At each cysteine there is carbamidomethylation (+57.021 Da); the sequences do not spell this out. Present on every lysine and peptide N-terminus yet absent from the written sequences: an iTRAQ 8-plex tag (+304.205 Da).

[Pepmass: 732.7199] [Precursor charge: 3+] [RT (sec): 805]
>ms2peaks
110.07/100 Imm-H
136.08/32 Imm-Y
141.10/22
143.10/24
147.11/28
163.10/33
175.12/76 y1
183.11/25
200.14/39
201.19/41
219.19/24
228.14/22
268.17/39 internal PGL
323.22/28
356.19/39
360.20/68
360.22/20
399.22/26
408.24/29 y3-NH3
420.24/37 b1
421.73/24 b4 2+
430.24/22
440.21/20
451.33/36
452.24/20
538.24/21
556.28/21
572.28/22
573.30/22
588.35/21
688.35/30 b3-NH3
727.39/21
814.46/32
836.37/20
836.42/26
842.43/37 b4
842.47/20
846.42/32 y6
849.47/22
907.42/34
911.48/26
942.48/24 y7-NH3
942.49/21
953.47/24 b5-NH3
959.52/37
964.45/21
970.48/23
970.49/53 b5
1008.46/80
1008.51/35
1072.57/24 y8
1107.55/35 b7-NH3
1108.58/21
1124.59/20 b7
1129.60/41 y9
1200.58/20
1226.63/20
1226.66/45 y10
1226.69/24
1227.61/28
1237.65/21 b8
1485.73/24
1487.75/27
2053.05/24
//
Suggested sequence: DREHQPGLLEEYHLR
Chance of being right: 99%
Modifications: only the fixed ones
Theoretical neutral mass: 2195.1390 Da
Explained intensity: 37%
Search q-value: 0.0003
Precursor neutral mass: 2195.138 Da
Stretches of unproven order: R2-H4, E10-L14

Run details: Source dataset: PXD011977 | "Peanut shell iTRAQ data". Sample source (organism): Arachis hypogaea. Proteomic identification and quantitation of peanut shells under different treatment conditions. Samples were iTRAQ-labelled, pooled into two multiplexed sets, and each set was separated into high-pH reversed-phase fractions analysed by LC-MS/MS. Sample conditions: run type: fraction series; material: shell; extract: high-pH reversed-phase peptide fraction; itraq channels: mixed treatment conditions. Digestion of the proteins employed trypsin. Which instrument? TripleTOF 5600.